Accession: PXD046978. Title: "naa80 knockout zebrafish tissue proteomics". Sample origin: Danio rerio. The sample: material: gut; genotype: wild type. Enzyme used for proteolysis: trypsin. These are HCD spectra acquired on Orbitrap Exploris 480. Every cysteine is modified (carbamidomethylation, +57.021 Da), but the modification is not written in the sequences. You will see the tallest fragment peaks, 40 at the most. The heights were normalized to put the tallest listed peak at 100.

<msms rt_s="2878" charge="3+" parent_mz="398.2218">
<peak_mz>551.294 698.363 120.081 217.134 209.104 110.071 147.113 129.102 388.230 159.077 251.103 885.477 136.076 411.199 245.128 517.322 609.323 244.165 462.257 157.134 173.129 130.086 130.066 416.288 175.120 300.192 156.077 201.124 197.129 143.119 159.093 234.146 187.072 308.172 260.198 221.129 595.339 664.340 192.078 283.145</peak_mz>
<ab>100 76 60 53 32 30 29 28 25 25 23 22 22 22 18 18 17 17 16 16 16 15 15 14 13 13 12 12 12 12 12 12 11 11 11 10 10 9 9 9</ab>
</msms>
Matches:
1. VAHPGWEGVLK	likely, 80%
Identified fragments: y1 147.113, y2 260.198, y4 416.288, y8 885.477, b3 308.172, y1-H2O 129.102, y1-NH3 130.086, a2 143.119, imm H 110.071, imm W 159.093